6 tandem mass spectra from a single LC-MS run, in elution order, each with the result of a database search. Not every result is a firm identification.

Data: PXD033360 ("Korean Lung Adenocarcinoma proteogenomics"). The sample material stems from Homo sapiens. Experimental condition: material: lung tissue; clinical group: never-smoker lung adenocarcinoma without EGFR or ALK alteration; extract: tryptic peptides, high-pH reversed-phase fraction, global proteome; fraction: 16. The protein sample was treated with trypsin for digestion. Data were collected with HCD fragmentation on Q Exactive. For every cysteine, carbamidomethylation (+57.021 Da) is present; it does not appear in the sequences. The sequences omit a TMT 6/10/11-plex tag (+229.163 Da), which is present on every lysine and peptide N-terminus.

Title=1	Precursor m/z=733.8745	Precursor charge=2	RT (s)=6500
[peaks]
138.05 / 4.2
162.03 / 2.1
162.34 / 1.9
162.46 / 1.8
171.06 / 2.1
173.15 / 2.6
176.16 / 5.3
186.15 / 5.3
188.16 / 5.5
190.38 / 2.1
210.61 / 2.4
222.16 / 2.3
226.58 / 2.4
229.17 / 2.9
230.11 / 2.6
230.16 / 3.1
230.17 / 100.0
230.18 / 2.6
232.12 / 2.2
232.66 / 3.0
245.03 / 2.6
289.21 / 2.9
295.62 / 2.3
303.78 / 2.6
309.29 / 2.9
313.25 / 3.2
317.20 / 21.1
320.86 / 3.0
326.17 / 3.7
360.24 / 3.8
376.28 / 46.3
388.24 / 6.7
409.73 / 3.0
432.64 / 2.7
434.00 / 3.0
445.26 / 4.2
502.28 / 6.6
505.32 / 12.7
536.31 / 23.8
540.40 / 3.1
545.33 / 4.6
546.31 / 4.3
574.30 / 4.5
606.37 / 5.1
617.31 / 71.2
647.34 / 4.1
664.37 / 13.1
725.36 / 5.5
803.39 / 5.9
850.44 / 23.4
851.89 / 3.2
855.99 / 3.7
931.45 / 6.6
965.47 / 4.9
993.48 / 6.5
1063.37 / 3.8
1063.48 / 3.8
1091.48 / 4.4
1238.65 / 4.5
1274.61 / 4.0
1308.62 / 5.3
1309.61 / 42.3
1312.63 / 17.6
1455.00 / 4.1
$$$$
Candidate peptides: {"SANDWQCK": "confident"}
Calculated monoisotopic mass: 1465.7389 Da | Mass error: -3.1 ppm | Neutral mass: 1465.734 Da | Specificity: one end was not made by the enzyme
Labelled peaks:
mz,ion
230.17,tag ion
289.21,a1+
317.20,b1+
360.24,a2+
376.28,y1+
388.24,b2+
502.28,b3+
536.31,y2+
617.31,b4+
647.34,y3-NH3+
664.37,y3+
725.36,precursor-NH3++
803.39,b5+
850.44,y4+
931.45,b6+
965.47,y5+
1063.48,a7+
1091.48,b7+

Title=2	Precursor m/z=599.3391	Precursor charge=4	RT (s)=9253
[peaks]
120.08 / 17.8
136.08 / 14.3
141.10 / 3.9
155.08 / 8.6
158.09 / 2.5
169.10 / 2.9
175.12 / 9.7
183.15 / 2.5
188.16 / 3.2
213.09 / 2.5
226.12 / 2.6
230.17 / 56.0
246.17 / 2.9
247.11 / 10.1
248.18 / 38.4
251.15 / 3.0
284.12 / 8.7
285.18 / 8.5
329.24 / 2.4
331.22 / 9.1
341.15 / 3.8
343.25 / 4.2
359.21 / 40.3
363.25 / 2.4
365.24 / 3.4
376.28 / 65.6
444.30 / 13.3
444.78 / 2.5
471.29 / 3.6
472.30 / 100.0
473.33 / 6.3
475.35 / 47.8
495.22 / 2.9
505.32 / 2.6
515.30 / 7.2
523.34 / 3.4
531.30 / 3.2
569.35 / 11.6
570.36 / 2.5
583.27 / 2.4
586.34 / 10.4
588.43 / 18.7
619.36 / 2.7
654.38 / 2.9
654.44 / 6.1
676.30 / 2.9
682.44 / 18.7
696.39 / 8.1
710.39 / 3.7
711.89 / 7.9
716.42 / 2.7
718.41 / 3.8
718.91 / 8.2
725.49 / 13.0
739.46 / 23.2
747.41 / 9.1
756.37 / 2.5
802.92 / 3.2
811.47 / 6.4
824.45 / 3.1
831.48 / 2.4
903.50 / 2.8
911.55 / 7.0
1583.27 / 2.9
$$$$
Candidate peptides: {"ELPLGPADAM(+15.99)ELADHLVK with an M+1 precursor": "leaning", "ELPLGP(+15.99)ADAMELADHLVK with an M+1 precursor": "doubtful"}
Neutral mass: 2393.327 Da (M+1 peak)
Labelled peaks for the leading candidate:
mz,ion
141.10,int. PA-CO
155.08,int. GP
169.10,int. PA
226.12,int. GPA
230.17,tag ion
251.15,int. HL
284.12,int. PAD
331.22,a1+
341.15,int. GPAD
359.21,b1+
363.25,y4++
376.28,y1+
444.30,a2+
472.30,b2+
475.35,y2+
569.35,b3+
588.43,y3+
654.44,a4+
682.44,b4+
725.49,y4+
739.46,b5+
911.55,y6+

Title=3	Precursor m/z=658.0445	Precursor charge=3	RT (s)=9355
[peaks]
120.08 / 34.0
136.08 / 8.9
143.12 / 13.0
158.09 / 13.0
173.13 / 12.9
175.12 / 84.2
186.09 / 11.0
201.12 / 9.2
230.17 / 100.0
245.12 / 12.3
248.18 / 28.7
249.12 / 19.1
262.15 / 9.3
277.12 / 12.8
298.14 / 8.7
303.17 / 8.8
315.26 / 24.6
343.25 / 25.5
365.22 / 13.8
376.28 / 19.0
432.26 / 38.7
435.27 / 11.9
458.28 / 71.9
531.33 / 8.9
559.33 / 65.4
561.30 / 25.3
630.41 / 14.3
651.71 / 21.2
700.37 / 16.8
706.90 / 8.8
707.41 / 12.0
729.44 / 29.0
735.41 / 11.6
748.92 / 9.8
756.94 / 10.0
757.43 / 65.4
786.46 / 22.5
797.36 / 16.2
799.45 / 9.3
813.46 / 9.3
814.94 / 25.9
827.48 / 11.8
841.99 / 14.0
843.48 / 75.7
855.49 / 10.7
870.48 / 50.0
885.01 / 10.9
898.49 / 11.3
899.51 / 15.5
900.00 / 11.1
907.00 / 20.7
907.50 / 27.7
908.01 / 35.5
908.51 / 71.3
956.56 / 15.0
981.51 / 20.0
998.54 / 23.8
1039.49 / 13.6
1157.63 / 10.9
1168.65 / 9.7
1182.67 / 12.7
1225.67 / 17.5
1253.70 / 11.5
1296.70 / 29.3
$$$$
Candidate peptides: {"LDTVAGGLQGLREGLSR with an M+1 precursor": "confident"}
Calculated monoisotopic mass: 1970.1112 Da | Neutral mass: 1971.112 Da (M+1 peak)
Labelled peaks:
mz,ion
158.09,y1-NH3+
173.13,int. TV-CO
175.12,y1+
186.09,int. QG
201.12,int. TV
230.17,tag ion
245.12,y2-NH3+
262.15,y2+
315.26,a1+
343.25,b1+
432.26,y4+
458.28,b2+
531.33,a3+
559.33,b3+
561.30,y5+
651.71,precursor-H2O+++
700.37,y6-NH3+
706.90,y14++
707.41,y14++ isotope
729.44,b5+
757.43,y15++
786.46,b6+
813.46,y7-NH3+
814.94,y16++
843.48,b7+
855.49,b15++
870.48,y8-NH3+
956.56,b8+
998.54,y9-NH3+
1168.65,y11-NH3+
1225.67,y12-NH3+
1296.70,y13-NH3+

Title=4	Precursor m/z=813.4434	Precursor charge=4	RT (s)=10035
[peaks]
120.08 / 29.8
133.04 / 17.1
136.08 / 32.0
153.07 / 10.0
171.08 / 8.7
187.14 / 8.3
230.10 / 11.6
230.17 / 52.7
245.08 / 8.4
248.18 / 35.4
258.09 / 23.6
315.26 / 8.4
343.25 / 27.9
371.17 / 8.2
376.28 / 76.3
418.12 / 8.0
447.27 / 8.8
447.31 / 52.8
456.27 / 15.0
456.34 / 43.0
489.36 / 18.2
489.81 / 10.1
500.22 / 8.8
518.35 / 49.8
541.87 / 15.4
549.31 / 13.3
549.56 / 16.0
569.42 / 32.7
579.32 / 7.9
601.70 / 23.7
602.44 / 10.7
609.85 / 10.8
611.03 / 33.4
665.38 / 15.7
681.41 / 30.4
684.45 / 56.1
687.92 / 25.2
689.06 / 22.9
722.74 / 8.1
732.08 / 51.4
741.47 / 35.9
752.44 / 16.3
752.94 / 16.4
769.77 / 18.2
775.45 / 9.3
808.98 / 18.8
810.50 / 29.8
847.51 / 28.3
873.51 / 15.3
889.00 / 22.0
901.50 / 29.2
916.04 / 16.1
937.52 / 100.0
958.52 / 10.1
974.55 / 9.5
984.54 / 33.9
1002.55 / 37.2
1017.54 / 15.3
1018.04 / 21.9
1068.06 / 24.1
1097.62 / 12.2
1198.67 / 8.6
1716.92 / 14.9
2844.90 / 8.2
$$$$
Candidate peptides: {"ILLDGCTITCPCLEYENRPLLIK with an M+1 precursor": "confident"}
Calculated monoisotopic mass: 3248.7377 Da | Neutral mass: 3249.744 Da (M+1 peak)
Labelled peaks:
mz,ion
133.04,immonium C(cam)
136.08,immonium Y
230.10,int. CP-CO
230.17,tag ion
258.09,int. CP
315.26,a1+
343.25,b1+
371.17,int. PCL
376.28,y1+
418.12,int. CPC
456.34,b2+
489.36,y2+
500.22,int. PCLE
541.87,y7++
569.42,b3+
602.44,y3+
684.45,b4+
687.92,y9++
741.47,b5+
752.44,y10++
752.94,y10++ isotope
808.98,y11++
873.51,a6+
889.00,y12++
901.50,b6+
937.52,y13++
974.55,a7+
984.54,b7-H2O+
1002.55,b7+
1017.54,y14++
1018.04,y14++ isotope
1068.06,y15++
1097.62,b8-H2O+
1198.67,b9-H2O+

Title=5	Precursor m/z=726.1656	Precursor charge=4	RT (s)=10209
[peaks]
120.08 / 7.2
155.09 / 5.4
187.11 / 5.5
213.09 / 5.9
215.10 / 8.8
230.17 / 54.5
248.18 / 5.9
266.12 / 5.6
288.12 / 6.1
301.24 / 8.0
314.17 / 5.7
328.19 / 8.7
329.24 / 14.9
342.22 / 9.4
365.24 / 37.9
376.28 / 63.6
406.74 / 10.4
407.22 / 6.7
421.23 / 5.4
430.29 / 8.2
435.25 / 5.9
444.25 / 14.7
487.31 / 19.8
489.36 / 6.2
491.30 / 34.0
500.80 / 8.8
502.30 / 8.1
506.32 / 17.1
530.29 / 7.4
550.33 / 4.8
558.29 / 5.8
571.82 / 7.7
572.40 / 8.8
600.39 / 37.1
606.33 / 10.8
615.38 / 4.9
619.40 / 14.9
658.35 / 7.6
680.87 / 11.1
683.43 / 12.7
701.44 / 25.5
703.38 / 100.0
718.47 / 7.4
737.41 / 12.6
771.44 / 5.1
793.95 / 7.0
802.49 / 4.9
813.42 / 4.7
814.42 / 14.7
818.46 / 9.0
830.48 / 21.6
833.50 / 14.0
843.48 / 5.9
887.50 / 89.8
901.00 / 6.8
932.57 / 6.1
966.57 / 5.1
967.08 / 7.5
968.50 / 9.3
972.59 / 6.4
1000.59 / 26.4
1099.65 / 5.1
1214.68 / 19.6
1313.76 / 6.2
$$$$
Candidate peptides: {"LDEALRLYLEAFRLPGEAPVIQR with an M+3 precursor": "tentative"}
Neutral mass: 2900.633 Da (M+3 peak)
Labelled peaks:
mz,ion
120.08,immonium F
342.22,y6++
406.74,y7++
430.29,a2+
435.25,y8++
683.43,y6+
967.08,b14++

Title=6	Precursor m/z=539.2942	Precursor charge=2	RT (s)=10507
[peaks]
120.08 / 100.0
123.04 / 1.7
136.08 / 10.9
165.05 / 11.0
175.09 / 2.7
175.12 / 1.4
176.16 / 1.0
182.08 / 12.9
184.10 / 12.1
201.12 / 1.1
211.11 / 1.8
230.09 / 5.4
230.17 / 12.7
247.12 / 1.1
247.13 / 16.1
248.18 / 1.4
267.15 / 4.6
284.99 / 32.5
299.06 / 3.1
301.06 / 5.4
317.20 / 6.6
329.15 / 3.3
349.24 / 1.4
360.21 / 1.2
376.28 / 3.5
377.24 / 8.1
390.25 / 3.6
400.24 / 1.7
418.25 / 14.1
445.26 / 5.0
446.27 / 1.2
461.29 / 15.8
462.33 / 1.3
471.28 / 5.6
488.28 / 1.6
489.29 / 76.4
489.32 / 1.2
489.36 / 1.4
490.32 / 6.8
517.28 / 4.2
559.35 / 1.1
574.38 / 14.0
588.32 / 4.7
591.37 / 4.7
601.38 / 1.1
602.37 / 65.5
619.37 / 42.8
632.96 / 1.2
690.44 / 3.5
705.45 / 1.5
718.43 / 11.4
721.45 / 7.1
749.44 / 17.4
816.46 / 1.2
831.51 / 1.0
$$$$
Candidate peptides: {"STAIFFY": "confident"}
Calculated monoisotopic mass: 1076.5745 Da | Mass error: -0.6 ppm | Neutral mass: 1076.574 Da | Specificity: one end was not made by the enzyme
Labelled peaks:
mz,ion
120.08,immonium F
136.08,immonium Y
182.08,y1+
230.17,tag ion
317.20,b1+
329.15,y2+
390.25,a2+
400.24,b2-H2O+
418.25,b2+
461.29,a3+
471.28,b3-H2O+
489.29,b3+
574.38,a4+
602.37,b4+
721.45,a5+
749.44,b5+